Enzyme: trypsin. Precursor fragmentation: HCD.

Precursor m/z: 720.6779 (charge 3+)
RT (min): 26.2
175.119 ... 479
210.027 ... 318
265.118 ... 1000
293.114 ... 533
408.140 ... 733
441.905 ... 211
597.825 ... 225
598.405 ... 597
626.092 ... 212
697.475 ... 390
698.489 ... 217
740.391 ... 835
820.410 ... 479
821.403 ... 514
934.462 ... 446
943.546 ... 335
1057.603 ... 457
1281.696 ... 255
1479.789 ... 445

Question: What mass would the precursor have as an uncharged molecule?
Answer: With 1.00728 as the proton mass, (m/z − 1.00728) × 3 = 2159.012 Da.

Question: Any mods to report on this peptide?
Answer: Yes. The peptide carries the following: carbamidomethylation on C5.

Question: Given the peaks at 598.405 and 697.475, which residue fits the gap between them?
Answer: The gap is 99.070, which matches valine (V), residue mass 99.068.

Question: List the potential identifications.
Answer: YEDIC(cam)PTSHNMDVPVVKR
How sure: 99%

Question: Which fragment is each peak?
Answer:
y(1) 175.119
a(2) 265.118
b(2) 293.114
b(3) 408.140
y(10)^2 597.825
y(5) 598.405
y(6) 697.475
y(13)^2 740.391
y(14)^2 820.410
y(16)^2 934.462
y(8) 943.546
y(9) 1057.603
y(11) 1281.696
y(13) 1479.789

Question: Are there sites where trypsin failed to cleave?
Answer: 1, located after K17.

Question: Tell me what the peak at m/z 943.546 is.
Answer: m/z 943.546, ion y(8), the last 8 residues (MDVPVVKR), charge 1+.

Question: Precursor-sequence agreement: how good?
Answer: We calculate m/z 720.6786, so the error is -1.0 ppm.